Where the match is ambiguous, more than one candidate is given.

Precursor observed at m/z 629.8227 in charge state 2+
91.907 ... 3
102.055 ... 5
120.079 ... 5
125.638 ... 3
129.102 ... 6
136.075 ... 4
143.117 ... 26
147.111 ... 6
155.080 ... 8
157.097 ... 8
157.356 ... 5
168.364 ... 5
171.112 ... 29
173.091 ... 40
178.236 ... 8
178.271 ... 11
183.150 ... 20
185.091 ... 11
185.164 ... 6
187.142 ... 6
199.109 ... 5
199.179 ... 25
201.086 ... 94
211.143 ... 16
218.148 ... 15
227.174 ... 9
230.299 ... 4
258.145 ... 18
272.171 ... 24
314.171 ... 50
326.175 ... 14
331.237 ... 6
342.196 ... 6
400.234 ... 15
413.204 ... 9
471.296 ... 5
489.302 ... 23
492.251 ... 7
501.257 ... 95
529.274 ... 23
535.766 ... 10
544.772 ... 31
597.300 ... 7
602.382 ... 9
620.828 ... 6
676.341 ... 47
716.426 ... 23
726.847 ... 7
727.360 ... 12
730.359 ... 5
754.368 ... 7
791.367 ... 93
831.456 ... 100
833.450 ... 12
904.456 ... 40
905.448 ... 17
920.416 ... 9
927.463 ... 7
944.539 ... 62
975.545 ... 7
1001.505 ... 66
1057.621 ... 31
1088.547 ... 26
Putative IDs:
1. GISPLDFEQPR (prob. 0.99)
Mods: none
Chemical formula: C56H87N15O18
Error: -3.6 ppm
Matched intensity: 48%
Cleavages seen: 8 of 10
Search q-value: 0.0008
Cleavage: one end was not made by the enzyme
Residues whose order the peaks leave open: G1-I2, P10-R11
Interpreted peaks:
272.171	y2
400.234	y3
529.274	y4
676.341	y5
791.367	y6
904.456	y7
1001.505	y8
501.257	y8²⁺
1088.547	y9
544.772	y9²⁺
171.112	b2
258.145	b3
492.251	y8-H2O²⁺
535.766	y9-H2O²⁺
143.117	a2
620.828	precursor-H2O²⁺
157.097	int(SP-CO)
183.150	int(PL-CO)
185.091	int(SP)
211.143	int(PL)
413.204	int(SPLD)
102.055	immonium E
120.079	immonium F

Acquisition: The sample: organism: Saccharomyces cerevisiae. The digest was prepared with trypsin. Fragmentation was done with HCD.